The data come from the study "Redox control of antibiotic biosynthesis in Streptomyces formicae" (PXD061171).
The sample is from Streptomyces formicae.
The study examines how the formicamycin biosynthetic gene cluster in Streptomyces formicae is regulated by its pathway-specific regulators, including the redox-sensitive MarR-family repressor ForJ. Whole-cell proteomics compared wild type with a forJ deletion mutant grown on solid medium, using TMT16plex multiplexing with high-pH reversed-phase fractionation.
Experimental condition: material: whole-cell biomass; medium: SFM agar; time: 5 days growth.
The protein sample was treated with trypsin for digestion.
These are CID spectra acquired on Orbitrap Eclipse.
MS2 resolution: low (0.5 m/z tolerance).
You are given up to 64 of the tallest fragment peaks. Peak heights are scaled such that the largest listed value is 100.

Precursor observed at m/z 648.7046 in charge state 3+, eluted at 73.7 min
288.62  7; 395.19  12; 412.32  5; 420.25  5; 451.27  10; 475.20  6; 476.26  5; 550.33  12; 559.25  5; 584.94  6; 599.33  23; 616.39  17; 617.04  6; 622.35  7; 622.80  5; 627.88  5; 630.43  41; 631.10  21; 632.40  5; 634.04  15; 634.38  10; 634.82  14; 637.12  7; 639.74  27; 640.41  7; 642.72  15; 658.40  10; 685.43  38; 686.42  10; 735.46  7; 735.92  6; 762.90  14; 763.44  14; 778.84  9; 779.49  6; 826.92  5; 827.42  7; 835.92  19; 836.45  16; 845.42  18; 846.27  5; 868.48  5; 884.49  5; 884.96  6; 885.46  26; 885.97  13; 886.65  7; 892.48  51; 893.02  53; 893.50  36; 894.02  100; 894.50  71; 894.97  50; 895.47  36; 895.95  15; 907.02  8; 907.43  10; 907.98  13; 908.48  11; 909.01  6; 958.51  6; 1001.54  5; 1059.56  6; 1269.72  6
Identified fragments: b1 420.25 | y4 475.20 | b7++ 550.33 | b2-NH3 559.25 | b8++ 630.43 | parent-H2O+++ 642.72 | b3-NH3 658.40 | y6 685.43 | y6 isotope 686.42 | b10++ 735.46 | y13++ 762.90 | b11++ 778.84 | b12-H2O++ 826.92 | b12++ 835.92 | y7 845.42 | y7 isotope 846.27 | b5-NH3 868.48 | b13++ 885.97 | y8 958.51 | y9 1059.56 | y11 1269.72
Top candidate: (tmtpro)-DRVPLTLC(cam)PLSNVR
Certainty: 99%
Calculated monoisotopic mass: 1943.0947 Da
Order not fixed by the main ion series: R2-V3, P4-L5, P9-L10